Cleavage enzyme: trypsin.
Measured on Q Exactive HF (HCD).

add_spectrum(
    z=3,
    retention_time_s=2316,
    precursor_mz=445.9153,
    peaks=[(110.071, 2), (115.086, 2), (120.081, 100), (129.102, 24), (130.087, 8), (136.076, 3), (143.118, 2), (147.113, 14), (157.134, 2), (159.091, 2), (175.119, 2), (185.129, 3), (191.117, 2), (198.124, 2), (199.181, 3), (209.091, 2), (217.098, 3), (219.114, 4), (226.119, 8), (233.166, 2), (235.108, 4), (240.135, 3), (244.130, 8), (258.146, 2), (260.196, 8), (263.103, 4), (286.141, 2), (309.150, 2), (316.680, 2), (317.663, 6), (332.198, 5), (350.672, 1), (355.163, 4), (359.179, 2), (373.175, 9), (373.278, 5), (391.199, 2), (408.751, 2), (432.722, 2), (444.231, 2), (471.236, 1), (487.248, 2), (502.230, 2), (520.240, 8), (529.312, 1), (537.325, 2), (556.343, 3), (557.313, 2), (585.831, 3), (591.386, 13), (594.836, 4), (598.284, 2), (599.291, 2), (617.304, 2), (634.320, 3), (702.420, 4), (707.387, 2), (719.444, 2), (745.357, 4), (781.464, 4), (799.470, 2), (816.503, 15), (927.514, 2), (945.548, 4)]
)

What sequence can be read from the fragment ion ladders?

Since the precursor at m/z 445.9153 has charge 3+, its neutral mass is 1334.724 Da.

With water plus a proton (19.018) as the starting point, the y ladder from the C-terminus reads:
y1 147.113: +128.095 = K
y2 260.196: +113.083 = L/I
y3 373.278: +113.082 = L/I
y5 591.386: +218.108 = possibly A + F
y6 719.444: +128.058 = Q
y7 816.503: +97.059 = P
y8 945.548: +129.045 = E
End of the y ladder to MH+: 390.18 = an unread stretch

b series (read from the N-terminus; start 1.007, a proton):
b2 263.103: +262.096 = possibly D + F, or M + M
b3 391.199: +128.096 = K
b4 520.240: +129.041 = E
b5 617.304: +97.064 = P
b6 745.357: +128.053 = Q

The steps fix [gap 262.096]KEPQ[gap 218.108]LLK, where a mass stands for residues that they leave open. I and L are not distinguished.

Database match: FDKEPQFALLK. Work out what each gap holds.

262.096 = FD (calculated 262.095)
218.108 = FA (calculated 218.106)
The peptide's calculated mass is 1334.723 Da.

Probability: 99%
Fragment annotation:
| m/z | ion |
|---|---|
| 147.113 | y1 |
| 260.196 | y2 |
| 373.278 | y3 |
| 591.386 | y5 |
| 719.444 | y6 |
| 816.503 | y7 |
| 408.751 | y7++ |
| 945.548 | y8 |
| 537.325 | y9++ |
| 594.836 | y10++ |
| 263.103 | b2 |
| 391.199 | b3 |
| 520.240 | b4 |
| 617.304 | b5 |
| 309.150 | b5++ |
| 745.357 | b6 |
| 373.175 | b6++ |
| 129.102 | y1-H2O |
| 130.087 | y1-NH3 |
| 702.420 | y6-NH3 |
| 799.470 | y7-NH3 |
| 927.514 | y8-H2O |
| 585.831 | y10-H2O++ |
| 502.230 | b4-H2O |
| 599.291 | b5-H2O |
| 235.108 | a2 |
| 157.134 | int. AL-CO |
| 185.129 | int. AL |
| 191.117 | int. FA-CO |
| 198.124 | int. PQ-CO |
| 219.114 | int. FA |
| 226.119 | int. PQ |
| 240.135 | int. KE-H2O |
| 244.130 | int. DK |
| 258.146 | int. KE |
| 332.198 | int. FAL |
| 355.163 | int. EPQ |
| 120.081 | immonium F |